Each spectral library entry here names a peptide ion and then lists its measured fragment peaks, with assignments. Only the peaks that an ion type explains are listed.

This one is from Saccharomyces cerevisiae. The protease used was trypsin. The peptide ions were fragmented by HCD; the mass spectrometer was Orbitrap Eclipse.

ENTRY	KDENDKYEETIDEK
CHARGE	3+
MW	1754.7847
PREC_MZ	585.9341
      m/z abundance       Ion
-----------------------------
 226.1172        20   b2-H2O+
 244.1276        14       b2+
 245.0774        15 internal DE
 258.1435       100   y2-H2O+
 276.1548        88       y2+
 391.1812        30       y3+
 447.1991        14      b7++
 504.2679        17       y4+
 511.7177        18      b8++
 576.2502        31      b9++
 580.2592        77  p-NH3+++
 602.2393        37       b5+
 605.3129        34       y5+
 618.2598        14 b10-NH3++
 626.7711        25     b10++
 730.3341        41       b6+
 731.8149        30 b12-H2O++
 732.3131        36 b12-NH3++
 734.3504        32       y6+
 740.8214        77     b12++
 756.8379        24     y12++
 805.3397        16     b13++
 805.8413        21 y13-NH3++
 814.3517        63     y13++
 863.3942        71       y7+
1026.4509        47       y8+
ID confidence: 99%

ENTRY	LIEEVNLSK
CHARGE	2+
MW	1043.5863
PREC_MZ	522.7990
      m/z abundance       Ion
-----------------------------
 199.1798        72       a2+
 227.1739        15       b2+
 228.1356         3 internal NL
 234.1438         6       y2+
 347.2257         5       y3+
 461.2713        10       y4+
 560.3391        10       y5+
 689.3797        20       y6+
 800.4139        10   y7-H2O+
 818.4237       100       y7+
 931.5077        14       y8+
ID confidence: 99%

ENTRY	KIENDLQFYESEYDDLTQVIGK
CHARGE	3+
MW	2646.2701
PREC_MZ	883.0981
      m/z abundance       Ion
-----------------------------
 186.1241         6   y2-H2O+
 199.0704         6 internal ES-H2O
 204.1336        47       y2+
 217.0813        11 internal ES
 229.1178         8 internal DL
 230.1128         6 internal TQ
 293.1119        11 internal YE
 317.2174        34       y3+
 329.1814         9 internal TQV
 357.1776         5 internal IEN
 362.1342         6 internal YES-H2O
 380.1437         7 internal YES
 394.1223         6 internal YDD
 416.2856        19       y4+
 442.2652         5 internal LTQV
 544.3441        12       y5+
 600.2936         9       b5+
 645.3950        27       y6+
 713.3765        21       b6+
 758.4704         9       y7+
 824.4184        11   b7-NH3+
 841.4427        40       b7+
 873.5105        11       y8+
 970.5160         6   b8-H2O+
 971.4899         8   b8-NH3+
 988.5157       100       b8+
1134.5309        12   b9-NH3+
1151.5802        61       b9+
1263.5818         8  b10-NH3+
1280.6178        37      b10+
1349.6320         7  b11-H2O+
1367.6587        32      b11+
1479.6666         9  b12-NH3+
1496.6952        16      b12+
1497.6978        21  b12+ M+1
ID confidence: 99%

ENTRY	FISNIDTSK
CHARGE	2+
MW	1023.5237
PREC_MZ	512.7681
      m/z abundance       Ion
-----------------------------
 202.0806         3 internal SN
 233.1638        64       a2+
 261.1584        10       b2+
 335.1926         8       y3+
 450.2206        10       y4+
 563.3000         5       y5+
 677.3463         7       y6+
 746.3582         7   y7-H2O+
 764.3763       100       y7+
 877.4550         8       y8+
ID confidence: 99%